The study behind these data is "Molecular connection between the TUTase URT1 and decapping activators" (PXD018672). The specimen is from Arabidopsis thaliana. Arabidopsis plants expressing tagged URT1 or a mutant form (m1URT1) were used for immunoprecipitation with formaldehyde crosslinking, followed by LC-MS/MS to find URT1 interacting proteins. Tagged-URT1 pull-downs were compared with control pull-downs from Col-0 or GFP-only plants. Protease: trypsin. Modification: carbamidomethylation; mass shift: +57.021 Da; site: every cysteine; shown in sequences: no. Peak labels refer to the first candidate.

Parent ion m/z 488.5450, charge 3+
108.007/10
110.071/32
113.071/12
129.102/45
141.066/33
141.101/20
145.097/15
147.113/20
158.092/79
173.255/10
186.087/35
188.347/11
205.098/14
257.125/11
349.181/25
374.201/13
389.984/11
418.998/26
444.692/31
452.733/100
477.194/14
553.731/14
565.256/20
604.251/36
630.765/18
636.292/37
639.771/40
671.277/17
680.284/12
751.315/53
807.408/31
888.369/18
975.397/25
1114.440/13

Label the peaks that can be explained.
a2 (158.09); y7 (751.32); y12²⁺ (639.77); y6 (636.29); y11²⁺ (604.25); b2 (186.09); imm. H (110.07); y8²⁺ (444.69); y3 (349.18); y9 (975.40); y5 (565.26); y12-H2O²⁺ (630.77); y8 (888.37); y10²⁺ (553.73); b3 (257.13)

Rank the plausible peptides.
NAATMSHDASESSR
Conf.: 0.99

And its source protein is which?
Uncharacterized protein T1G12.19 (T1G12.19, Q9CA03), residues 730 to 743 (shared; other genes: 5).

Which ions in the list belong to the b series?
b2 and b3.

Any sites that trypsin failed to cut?
Zero.